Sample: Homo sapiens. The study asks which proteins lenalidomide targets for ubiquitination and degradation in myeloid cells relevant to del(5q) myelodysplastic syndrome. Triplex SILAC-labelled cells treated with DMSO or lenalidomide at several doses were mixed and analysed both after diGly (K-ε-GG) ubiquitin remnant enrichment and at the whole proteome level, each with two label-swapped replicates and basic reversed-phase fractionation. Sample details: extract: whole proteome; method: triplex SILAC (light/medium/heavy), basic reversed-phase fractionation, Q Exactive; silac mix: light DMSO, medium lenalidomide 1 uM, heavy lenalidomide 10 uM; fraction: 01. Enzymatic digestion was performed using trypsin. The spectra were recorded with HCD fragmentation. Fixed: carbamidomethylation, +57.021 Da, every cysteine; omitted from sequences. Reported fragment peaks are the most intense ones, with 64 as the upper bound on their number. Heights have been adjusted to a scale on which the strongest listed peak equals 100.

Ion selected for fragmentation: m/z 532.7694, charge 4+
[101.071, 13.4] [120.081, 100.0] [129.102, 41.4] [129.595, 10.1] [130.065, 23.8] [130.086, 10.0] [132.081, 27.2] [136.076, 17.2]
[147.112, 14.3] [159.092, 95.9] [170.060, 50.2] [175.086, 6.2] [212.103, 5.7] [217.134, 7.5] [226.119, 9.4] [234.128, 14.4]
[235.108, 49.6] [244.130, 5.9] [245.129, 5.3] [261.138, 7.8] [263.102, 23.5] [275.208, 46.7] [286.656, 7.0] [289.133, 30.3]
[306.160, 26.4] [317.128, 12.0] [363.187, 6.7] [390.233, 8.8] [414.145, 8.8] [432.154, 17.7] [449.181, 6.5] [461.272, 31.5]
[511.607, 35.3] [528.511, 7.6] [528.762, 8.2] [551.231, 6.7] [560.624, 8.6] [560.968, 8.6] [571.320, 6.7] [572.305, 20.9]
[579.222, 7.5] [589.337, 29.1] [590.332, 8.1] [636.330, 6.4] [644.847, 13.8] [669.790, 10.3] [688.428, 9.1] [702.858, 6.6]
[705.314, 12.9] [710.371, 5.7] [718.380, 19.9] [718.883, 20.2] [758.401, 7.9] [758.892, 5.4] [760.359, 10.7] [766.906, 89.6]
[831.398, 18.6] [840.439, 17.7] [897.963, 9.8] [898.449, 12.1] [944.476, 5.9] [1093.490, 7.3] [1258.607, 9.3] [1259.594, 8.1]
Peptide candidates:
1. WFDFPFTREEALQADKK - 0.99
PTMs: none
Precursor mass error: +2.8 ppm
Share of listed intensity explained: 68%
Backbone bonds with an ion: 9 of 16
Protein: E3 ubiquitin-protein ligase UBR4 (UBR4, Q5T4S7)
Position in protein: 2384-2400
Precursor neutral mass: 2127.048 Da
What each peak is: 101.071 (immonium Q) | 120.081 (immonium F) | 129.102 (y1-18) | 129.595 (y2-17(2+)) | 130.086 (y1-17) | 147.112 (y1) | 159.092 (immonium W) | 217.134 (FP-28 internal) | 235.108 (FD-28 internal) | 244.130 (DK internal) | 245.129 (FP internal) | 263.102 (FD internal) | 275.208 (y2) | 286.656 (y5-17(2+)) | 306.160 (a2) | 390.233 (y3) | 449.181 (b3) | 461.272 (y4) | 511.607 (y13(3+)) | 528.511 (p-17(4+)) | 528.762 (p-17(4+) iso1) | 560.624 (y14(3+)) | 571.320 (y5-18) | 572.305 (y5-17) | 636.330 (y11-17(2+)) | 644.847 (y11(2+)) | 669.790 (b10-17(2+)) | 705.314 (b11-17(2+)) | 718.380 (y12(2+)) | 718.883 (y12(2+) iso1) | 758.401 (y13-17(2+)) | 760.359 (PFTREE internal) | 766.906 (y13(2+)) | 840.439 (y14(2+)) | 897.963 (y15(2+))